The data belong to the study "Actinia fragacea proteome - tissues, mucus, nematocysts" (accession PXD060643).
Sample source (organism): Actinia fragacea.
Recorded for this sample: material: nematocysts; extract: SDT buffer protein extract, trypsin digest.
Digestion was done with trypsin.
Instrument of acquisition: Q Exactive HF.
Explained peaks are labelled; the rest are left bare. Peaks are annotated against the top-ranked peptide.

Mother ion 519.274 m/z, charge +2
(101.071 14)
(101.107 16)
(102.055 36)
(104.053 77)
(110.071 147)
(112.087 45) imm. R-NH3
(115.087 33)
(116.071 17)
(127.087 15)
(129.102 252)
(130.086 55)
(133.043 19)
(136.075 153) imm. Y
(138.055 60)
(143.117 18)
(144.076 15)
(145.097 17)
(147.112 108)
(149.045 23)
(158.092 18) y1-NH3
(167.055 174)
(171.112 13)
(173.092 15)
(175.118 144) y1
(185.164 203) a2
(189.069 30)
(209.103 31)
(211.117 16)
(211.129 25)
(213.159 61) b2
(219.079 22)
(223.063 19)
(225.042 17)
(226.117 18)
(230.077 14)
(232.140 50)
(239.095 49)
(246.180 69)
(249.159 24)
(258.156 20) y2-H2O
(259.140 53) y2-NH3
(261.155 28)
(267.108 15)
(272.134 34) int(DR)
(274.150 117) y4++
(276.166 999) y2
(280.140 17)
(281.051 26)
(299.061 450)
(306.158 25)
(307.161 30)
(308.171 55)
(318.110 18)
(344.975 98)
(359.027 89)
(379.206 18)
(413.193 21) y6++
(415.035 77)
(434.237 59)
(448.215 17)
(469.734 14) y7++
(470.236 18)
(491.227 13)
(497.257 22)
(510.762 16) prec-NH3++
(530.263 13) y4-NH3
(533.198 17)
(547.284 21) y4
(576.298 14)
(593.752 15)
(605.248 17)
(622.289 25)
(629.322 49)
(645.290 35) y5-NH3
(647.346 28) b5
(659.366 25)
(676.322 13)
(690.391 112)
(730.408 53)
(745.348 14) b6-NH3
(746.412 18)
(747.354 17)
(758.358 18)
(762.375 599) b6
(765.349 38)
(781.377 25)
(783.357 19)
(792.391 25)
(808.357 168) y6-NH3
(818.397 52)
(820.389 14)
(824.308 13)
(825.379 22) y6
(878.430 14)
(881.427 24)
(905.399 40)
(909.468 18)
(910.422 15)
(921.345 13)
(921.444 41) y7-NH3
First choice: VIYDRDTR (99%)
Modifications: none; Molecular formula: C44H72N14O15; Matched intensity: 46%; Bonds covered: 6 of 7; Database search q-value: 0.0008; Precursor neutral mass: 1036.533 Da; Order not fixed by the main ion series: Y3-D4